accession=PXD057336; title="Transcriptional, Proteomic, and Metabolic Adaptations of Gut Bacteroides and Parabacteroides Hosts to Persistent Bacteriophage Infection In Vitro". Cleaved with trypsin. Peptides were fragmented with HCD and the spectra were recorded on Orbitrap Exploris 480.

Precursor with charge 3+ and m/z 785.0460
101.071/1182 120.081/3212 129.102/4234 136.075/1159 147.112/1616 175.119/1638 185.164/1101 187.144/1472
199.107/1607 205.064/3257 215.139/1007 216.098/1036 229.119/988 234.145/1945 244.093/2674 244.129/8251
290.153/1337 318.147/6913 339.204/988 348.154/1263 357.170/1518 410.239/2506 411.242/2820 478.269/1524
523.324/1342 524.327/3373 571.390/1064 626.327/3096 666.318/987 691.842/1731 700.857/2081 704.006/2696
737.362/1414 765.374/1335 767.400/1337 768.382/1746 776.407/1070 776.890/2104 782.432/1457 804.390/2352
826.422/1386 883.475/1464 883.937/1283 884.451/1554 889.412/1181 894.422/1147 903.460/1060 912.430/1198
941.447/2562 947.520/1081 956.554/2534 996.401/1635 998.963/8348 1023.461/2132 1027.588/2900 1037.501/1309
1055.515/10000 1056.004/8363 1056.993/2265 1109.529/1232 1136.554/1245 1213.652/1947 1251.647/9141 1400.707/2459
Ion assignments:
147.112: y1 +K
234.145: y2 +S
478.269: y4 +LM
765.374: y7 +TAD
894.422: y8 +E
1023.461: y9 +E
1136.554: y10 +I
776.890: y13++ +C[Carbamidomethyl]KK
826.422: y14++ +V
883.937: y15++ +D
941.447: y16++ +D
998.963: y17++ +D
704.006: y18+++ +I
244.129: b3 +SGV
129.102: y1-H2O
768.382: y13-NH3++
339.204: b4-H2O
ID: SGVIDDDVC[Carbamidomethyl]KKIEETADLMSK
P(correct): 99%
Calculated mass: 2352.1189 Da
Error: -1.1 ppm
Explained intensity: 29%
Backbone bonds with an ion: 13 of 20
Protein match: ATP synthase subunit alpha (atpA, A0A6N2U709)
Position in protein: 504-524
Neutral mass: 2352.116 Da